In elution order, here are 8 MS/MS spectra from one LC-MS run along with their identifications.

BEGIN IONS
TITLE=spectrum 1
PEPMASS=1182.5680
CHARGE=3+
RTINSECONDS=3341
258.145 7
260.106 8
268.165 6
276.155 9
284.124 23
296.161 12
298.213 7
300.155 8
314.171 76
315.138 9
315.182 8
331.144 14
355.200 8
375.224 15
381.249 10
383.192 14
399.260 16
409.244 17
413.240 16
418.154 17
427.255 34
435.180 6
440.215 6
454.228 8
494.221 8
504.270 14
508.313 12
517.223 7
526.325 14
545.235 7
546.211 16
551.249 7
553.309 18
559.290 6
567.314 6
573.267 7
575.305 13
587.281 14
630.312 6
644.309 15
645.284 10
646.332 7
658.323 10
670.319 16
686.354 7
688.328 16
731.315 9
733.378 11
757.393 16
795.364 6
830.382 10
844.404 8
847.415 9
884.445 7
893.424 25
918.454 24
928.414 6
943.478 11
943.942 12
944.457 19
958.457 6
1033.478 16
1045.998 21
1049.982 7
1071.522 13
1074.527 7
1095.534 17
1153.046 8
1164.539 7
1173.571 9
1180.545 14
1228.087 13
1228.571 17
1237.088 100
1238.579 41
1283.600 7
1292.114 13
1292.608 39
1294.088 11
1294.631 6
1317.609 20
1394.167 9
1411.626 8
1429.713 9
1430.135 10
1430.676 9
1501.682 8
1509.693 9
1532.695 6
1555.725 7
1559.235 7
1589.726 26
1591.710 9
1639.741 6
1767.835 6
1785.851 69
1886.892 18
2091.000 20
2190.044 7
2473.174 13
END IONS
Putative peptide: EALIVC(+57.02)AWQPADVGFTPVGSQHFDANSAAEVEK at M+2 (confidence 99%)
Modifications: carbamidomethylation on C6
Share of listed intensity explained: 72%
Bond coverage: 25 of 32
Order not shown by the fragments: E1-L3, P10-A11, G14-F15, P17-V18, S20-Q21, E32-K33
Fragment ions: 1237.088 y24^2+, 314.171 b3, 1785.851 y17, 1292.608 y25-17^2+, 427.255 b4, 1589.726 y15, 893.424 y17^2+, 918.454 y9, 284.124 internal PAD, 1045.998 y20^2+, 1317.609 y12, 2091.000 y20, 1886.892 y18, 1228.571 y24-17^2+, 418.154 internal C(+57.02)AW, 409.244 b4-18, 1095.534 y21^2+, 757.393 b7, 399.260 a4, 546.211 internal C(+57.02)AWQ, 1033.478 y10, 375.224 y3, 504.270 y4, 526.325 b5, 587.281 internal PADVGF, 1180.545 y11, 331.144 internal VC(+57.02)A, 383.192 internal PADV, 1228.087 y24-18^2+, 1292.114 y25-18^2+, 575.305 y5, 1071.522 b9, 2473.174 y24, 296.161 b3-18, 943.942 y18^2+, 508.313 b5-18, 733.378 y7, 943.478 b8, 830.382 y8-17, 1394.167 y26^2+, 847.415 y8, 276.155 y2, 1173.571 b22-18^2+, 1509.693 y28^2+, 355.200 internal TPVG, 260.106 internal VC(+57.02), 1153.046 y22^2+, 300.155 internal AEV, 298.213 internal ALI, 686.354 b6, 646.332 y6, 258.145 y2-18, 517.223 internal VC(+57.02)AW, 1559.235 y29^2+, 2190.044 y21, 440.215 internal PADVG, 795.364 y15^2+, 1532.695 y14, 1767.835 y17-18

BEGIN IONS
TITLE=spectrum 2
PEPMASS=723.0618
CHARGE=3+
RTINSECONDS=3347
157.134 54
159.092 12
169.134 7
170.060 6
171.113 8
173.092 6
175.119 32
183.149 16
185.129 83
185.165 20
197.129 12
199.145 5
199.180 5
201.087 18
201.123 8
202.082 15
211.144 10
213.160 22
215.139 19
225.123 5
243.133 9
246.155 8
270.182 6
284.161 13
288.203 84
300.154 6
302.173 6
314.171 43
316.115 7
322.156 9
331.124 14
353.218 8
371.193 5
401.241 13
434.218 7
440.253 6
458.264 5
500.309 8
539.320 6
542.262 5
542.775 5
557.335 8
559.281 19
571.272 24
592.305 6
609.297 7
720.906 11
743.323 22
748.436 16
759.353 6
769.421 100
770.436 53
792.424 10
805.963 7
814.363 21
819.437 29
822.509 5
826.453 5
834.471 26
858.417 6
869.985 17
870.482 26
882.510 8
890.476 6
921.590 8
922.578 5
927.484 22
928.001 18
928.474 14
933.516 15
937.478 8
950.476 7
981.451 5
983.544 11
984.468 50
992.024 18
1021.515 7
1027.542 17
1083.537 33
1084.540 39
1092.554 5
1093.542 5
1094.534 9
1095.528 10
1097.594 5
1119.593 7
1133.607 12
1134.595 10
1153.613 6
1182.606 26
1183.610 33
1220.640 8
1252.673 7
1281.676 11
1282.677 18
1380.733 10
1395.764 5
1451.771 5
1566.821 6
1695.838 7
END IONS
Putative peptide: LAELGVSTLVVVGLAGDHC(+57.02)VR at M+2 (confidence 99%)
Modifications: carbamidomethylation on C19
Share of listed intensity explained: 35%
Bond coverage: 11 of 20
Order not shown by the fragments: L1-A2, L4-L9, G13-L14, G16-D17, C19-V20
Fragment ions: 185.129 b2, 157.134 a2, 984.468 y9, 314.171 b3, 1084.540 y10 isotope, 1083.537 y10, 1183.610 y11 isotope, 175.119 y1, 1182.606 y11, 571.272 y4, 743.323 y6, 814.363 y7, 1282.677 y12 isotope, 284.161 internal STL-18, 401.241 internal VSTL, 1281.676 y12, 434.218 y3, 302.173 internal STL, 300.154 internal ELG, 270.182 internal LGV, 371.193 internal AELG

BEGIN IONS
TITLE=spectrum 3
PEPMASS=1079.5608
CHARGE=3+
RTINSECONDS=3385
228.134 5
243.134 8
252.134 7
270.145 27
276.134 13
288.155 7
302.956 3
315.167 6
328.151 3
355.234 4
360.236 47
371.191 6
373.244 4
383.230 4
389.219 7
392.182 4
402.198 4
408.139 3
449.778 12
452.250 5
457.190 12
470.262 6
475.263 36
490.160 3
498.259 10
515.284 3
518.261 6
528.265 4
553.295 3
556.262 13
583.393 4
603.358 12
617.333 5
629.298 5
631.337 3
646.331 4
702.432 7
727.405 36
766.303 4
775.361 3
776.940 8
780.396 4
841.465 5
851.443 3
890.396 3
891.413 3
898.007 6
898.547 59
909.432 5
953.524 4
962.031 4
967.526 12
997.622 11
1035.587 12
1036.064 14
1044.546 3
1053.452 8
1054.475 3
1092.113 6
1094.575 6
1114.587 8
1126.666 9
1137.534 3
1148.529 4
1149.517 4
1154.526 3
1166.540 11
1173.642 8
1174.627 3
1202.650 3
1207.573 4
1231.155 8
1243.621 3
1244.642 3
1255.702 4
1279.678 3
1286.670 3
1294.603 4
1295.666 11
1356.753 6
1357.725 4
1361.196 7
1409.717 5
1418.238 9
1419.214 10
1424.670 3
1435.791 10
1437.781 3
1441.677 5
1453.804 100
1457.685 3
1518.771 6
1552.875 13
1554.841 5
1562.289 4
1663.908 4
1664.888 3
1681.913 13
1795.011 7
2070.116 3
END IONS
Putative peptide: ISSLNMEDYIFQIEVPTEEVPVVKN(+0.98)GKR at M+1 (confidence 90%)
Modifications: deamidation on N25
Share of listed intensity explained: 77%
Bond coverage: 21 of 27
Order not shown by the fragments: I1-S3, L4-N5, P21-V22, G26-R28
Fragment ions: 1453.804 y13, 898.547 y8, 360.236 y3, 475.263 y4, 727.405 y13^2+, 270.145 b3-18, 556.262 internal PTEEV, 1681.913 y15, 276.134 internal FQ, 1552.875 y14, 449.778 y8^2+, 457.190 internal PTEE, 603.358 y5, 1166.540 b10, 1295.666 y22^2+, 997.622 y9, 498.259 b5-17, 1435.791 y13-18, 1126.666 y10, 776.940 y14^2+, 243.134 internal IE, 1053.452 b9, 1173.642 y20^2+, 1231.155 y21^2+, 389.219 internal IFQ, 702.432 y6, 288.155 b3, 1361.196 y23^2+, 1795.011 y16, 470.262 internal QIEV, 1092.113 y19^2+, 518.261 internal FQIE, 371.191 internal QIE, 898.007 y16^2+, 1356.753 y12, 315.167 internal SLN, 228.134 internal LN, 841.465 y15^2+, 629.298 b6-17, 1409.717 y24-17^2+, 1441.677 b12, 383.230 b4-18, 402.198 internal SSLN, 1148.529 b10-18, 953.524 y17-17^2+, 1149.517 b10-17, 1255.702 y11, 392.182 internal DYI, 962.031 y17^2+, 646.331 b6, 1663.908 y15-18, 328.151 internal PTE, 1286.670 y22-18^2+, 890.396 b8, 2070.116 y18, 490.160 internal NMED, 408.139 internal EDY, 1664.888 y15-17, 515.284 b5, 775.361 b7

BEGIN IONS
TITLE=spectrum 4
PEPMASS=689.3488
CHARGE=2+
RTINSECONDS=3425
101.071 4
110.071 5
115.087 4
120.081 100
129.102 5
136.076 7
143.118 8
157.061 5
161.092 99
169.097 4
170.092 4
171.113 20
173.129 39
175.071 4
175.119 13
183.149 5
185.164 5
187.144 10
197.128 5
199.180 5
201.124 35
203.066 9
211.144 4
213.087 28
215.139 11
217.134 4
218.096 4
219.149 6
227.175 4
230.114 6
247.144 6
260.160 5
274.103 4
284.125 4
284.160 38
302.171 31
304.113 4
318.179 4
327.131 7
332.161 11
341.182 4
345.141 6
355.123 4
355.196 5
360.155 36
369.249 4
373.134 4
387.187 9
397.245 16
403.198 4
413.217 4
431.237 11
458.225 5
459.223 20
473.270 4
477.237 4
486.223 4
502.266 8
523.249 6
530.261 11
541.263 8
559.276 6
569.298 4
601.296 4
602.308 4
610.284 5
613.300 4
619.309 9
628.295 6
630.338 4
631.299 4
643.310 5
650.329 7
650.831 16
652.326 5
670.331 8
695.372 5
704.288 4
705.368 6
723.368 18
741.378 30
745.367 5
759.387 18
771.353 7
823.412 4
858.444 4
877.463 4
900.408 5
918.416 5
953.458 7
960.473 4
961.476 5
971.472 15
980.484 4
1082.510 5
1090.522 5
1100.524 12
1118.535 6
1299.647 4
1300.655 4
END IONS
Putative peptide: SLTIGDTAPDFVAA (confidence 90%)
Modifications: none
Share of listed intensity explained: 64%
Bond coverage: 6 of 13
Order not shown by the fragments: S1-L2, I4-A8, P9-D10
Fragment ions: 120.081 F immonium, 161.092 y2, 173.129 a2, 284.160 b3-18, 360.155 internal PDF, 201.124 b2, 302.171 b3, 741.378 b8-18, 213.087 internal PD, 171.113 internal IG, 459.223 internal PDFV, 759.387 b8, 397.245 b4-18, 971.472 b10, 1100.524 b11-18, 215.139 internal LT, 530.261 internal PDFVA, 187.144 internal LT-28, 619.309 y6, 387.187 internal TIGD, 143.118 internal IG-28, 953.458 b10-18, 1118.535 b11, 219.149 internal FV-28, 247.144 internal FV, 345.141 internal GDTA, 197.128 internal LT-18, 260.160 y3, 569.298 b6-18, 601.296 y6-18, 284.125 internal APD, 169.097 internal AP, 274.103 internal GDT, 318.179 internal FVA

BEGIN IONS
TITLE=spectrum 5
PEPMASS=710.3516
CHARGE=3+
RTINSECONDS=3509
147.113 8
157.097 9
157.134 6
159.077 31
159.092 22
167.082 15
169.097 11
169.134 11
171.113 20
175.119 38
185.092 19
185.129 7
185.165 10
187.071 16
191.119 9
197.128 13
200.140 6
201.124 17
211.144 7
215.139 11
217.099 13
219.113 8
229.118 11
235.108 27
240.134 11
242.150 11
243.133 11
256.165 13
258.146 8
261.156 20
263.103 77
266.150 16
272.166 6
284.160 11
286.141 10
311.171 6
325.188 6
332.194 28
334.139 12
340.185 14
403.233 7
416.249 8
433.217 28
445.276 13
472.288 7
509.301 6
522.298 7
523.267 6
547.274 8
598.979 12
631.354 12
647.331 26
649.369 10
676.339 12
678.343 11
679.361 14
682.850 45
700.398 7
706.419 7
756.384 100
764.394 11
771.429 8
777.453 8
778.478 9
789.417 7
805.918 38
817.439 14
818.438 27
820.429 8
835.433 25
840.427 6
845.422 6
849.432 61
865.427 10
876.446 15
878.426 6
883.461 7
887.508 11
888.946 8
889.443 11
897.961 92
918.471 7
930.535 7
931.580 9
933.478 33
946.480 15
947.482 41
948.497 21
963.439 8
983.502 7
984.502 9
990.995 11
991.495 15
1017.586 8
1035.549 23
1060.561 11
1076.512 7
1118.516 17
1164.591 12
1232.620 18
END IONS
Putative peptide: FDAPSVFASLLDADRGGSFR at M+1 (confidence 99%)
Modifications: none
Share of listed intensity explained: 53%
Bond coverage: 13 of 19
Order not shown by the fragments: S9-L10, L11-D12, A13-D14, G16-F19
Fragment ions: 756.384 y14^2+, 897.961 y17^2+, 263.103 b2, 849.432 y16^2+, 682.850 y13^2+, 175.119 y1, 805.918 y15^2+, 933.478 y18^2+, 159.077 internal AS, 433.217 y8^2+, 235.108 a2, 647.331 y12^2+, 185.092 internal PS, 201.124 internal SL, 187.071 internal DA, 266.150 internal PSV-18, 167.082 internal PS-18, 991.495 y19^2+ isotope, 679.361 y6, 340.185 y6^2+, 598.979 y17^3+, 334.139 b3, 229.118 internal LD, 990.995 y19^2+, 284.160 internal PSV, 889.443 y17-17^2+, 169.097 internal AP, 865.427 y8, 157.097 internal PS-28, 191.119 internal FA-28, 219.113 internal FA, 547.274 y10^2+, 1076.512 y10-17, 523.267 y5, 840.427 y16-18^2+

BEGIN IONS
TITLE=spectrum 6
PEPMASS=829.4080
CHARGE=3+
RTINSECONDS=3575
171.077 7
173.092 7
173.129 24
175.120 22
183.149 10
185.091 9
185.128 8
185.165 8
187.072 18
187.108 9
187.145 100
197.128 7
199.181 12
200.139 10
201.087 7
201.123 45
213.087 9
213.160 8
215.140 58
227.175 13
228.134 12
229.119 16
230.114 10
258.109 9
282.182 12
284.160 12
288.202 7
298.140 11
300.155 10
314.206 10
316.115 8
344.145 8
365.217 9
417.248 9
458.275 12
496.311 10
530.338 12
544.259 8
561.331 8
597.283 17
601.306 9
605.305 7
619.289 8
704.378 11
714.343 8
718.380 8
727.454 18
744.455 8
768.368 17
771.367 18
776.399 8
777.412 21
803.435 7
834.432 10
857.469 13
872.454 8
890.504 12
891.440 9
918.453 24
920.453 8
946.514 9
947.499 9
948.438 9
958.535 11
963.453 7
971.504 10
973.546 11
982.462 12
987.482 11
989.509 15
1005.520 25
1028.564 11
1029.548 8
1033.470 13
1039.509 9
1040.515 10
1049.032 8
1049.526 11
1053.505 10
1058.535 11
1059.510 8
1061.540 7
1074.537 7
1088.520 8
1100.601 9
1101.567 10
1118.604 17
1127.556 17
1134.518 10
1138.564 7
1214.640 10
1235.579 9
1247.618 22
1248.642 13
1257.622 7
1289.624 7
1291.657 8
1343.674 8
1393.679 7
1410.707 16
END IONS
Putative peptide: TIGDYTPAELADLAADVYM(+15.99)PVSR at M+2 (confidence 90%)
Modifications: oxidation on M19
Share of listed intensity explained: 27%
Bond coverage: 9 of 22
Order not shown by the fragments: T1-I2, G3-D4, Y5-E9, L10-A14, D16-V17, P20-S22
Fragment ions: 187.145 a2, 215.140 b2, 175.120 y1, 768.368 y6, 989.509 y9-64, 982.462 y8, 458.275 y4, 284.160 internal PVS, 704.378 y6-64, 1049.526 y19^2+, 298.140 internal PAE, 1040.515 y19-18^2+, 300.155 internal LAD, 1053.505 y9, 258.109 internal AAD, 948.438 b9, 605.305 y5, 197.128 b2-18

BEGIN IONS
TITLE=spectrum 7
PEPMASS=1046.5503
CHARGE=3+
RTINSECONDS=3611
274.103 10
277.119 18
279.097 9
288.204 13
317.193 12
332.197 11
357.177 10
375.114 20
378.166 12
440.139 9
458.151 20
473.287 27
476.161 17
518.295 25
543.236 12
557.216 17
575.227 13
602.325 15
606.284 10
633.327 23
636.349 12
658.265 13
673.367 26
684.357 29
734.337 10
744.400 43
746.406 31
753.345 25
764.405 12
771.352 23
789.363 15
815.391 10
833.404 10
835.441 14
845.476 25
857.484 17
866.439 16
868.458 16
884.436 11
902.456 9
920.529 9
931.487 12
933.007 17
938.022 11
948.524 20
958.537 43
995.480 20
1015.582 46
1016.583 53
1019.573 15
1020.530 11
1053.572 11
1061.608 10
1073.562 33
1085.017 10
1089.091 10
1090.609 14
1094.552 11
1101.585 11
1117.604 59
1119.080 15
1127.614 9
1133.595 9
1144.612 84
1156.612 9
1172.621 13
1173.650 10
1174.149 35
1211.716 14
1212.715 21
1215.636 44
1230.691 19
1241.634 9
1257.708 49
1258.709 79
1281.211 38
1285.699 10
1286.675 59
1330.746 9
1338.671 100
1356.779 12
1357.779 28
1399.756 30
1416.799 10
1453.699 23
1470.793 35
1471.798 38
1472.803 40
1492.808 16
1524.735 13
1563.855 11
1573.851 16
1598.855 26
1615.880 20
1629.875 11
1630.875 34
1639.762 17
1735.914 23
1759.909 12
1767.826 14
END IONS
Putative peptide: SDGDTVTLIGAGVTLHQALAAADTLAAEGVAAR at M+2 (confidence 99%)
Modifications: none
Share of listed intensity explained: 45%
Bond coverage: 23 of 32
Order not shown by the fragments: S1-D4, G12-L15, G29-V30, A31-R33
Fragment ions: 1144.612 y12, 1286.675 y14, 1117.604 y24^2+, 1215.636 y13, 744.400 y8, 958.537 y10, 1472.803 y16 2nd isotope, 1281.211 y27^2+, 1471.798 y16 isotope, 1174.149 y25^2+, 1470.793 y16, 1073.562 y11, 1399.756 y15, 473.287 y5, 673.367 y7, 1598.855 y17, 1735.914 y18, 771.352 b8-18, 458.151 b5-18, 375.114 b4, 1230.691 y26^2+, 557.216 b6-18, 476.161 b5, 857.484 y9, 868.458 y18^2+, 789.363 b8, 602.325 y6, 575.227 b6, 658.265 b7-18, 317.193 y3, 1053.572 y22^2+, 884.436 b9-18, 1089.091 y23^2+, 357.177 internal AEGV, 274.103 internal GDT, 902.456 b9, 1330.746 y28^2+

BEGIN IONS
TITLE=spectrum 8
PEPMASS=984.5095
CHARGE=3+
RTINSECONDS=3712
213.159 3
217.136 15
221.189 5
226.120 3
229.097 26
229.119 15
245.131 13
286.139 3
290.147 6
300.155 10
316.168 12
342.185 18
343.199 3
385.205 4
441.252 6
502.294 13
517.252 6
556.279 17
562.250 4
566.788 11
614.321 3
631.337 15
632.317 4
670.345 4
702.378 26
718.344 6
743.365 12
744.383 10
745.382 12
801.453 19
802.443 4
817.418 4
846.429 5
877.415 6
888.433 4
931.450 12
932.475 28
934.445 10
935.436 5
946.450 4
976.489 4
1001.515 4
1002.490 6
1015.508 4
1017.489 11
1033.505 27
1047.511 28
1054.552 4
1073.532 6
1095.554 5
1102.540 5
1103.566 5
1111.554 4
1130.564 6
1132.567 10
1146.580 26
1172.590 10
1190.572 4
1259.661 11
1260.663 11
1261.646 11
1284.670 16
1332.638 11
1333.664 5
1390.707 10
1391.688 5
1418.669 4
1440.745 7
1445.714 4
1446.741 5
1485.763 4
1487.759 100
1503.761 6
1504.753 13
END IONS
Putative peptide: MLAPDSYVGVVEAIPM(+15.99)IVDMVAELVDR at M+3 (confidence 85%); or MLAPDSYVGVVEAIP(+15.99)MIVDMVAELVDR at M+3 (confidence 5%)
The doubt is over which residue is modified.
Modifications: oxidation on M16
Share of listed intensity explained: 45%
Bond coverage: 17 of 26
Order not shown by the fragments: M1-L2, P4-V8, E12-A13, P15-M16, L24-V25, D26-R27
Fragment ions, assuming the first: 1047.511 y9, 932.475 y8, 1033.505 b10, 702.378 y6, 1146.580 y10, 801.453 y7, 631.337 y5, 217.136 a2, 502.294 y4, 1504.753 y13 isotope, 245.131 b2, 316.168 b3, 743.365 y13-18^2+, 1260.663 y11 isotope, 1259.661 y11, 1332.638 b13, 1132.567 b11, 934.445 b9, 300.155 internal VEA, 877.415 b8, 290.147 y2, 1503.761 y13, 1445.714 b14, 1485.763 y13-18, 1015.508 b10-18, 385.205 internal GVVE, 562.250 internal PDSYV, 614.321 y5-17

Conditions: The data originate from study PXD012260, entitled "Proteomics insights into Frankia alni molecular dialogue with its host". The sample was sourced from Frankia alni ACN14a. Recorded for this sample: strain: ACN14a. Digestion was done with trypsin. Spectrometer: Q Exactive.